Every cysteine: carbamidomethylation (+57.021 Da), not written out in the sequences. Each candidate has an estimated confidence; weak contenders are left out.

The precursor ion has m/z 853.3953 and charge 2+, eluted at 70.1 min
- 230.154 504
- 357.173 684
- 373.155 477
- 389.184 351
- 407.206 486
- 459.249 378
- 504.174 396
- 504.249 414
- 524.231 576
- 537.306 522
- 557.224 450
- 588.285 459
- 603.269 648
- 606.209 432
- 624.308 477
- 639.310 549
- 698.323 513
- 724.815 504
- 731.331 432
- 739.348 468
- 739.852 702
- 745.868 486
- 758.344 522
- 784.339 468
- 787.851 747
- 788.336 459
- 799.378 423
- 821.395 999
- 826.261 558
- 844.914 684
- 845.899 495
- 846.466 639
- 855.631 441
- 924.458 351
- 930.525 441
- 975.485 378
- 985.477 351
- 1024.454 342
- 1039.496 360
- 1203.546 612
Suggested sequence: IDQFYDM[Oxidation]IEKEMK (medium, 70%); IDQFYDMIEKEM[Oxidation]K (very low, 20%)
The site of the modification is ambiguous.
Matched peaks (top candidate): 407.21 [y3]; 924.46 [y7]; 1039.50 [y8]; 739.35 [y11++]; 357.17 [b3]; 504.25 [b4]; 389.18 [y3-H2O]; 975.49 [y8-CH4SO]; 787.85 [y12-H2O++]; 788.34 [y12-NH3++]; 1024.45 [b8-H2O]; 739.85 [y11++ 13C]

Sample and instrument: Species of origin: Flavobacterium johnsoniae. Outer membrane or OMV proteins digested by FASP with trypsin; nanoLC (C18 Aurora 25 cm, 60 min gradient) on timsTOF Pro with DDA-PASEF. Enzyme: trypsin. Instrument | timsTOF Pro.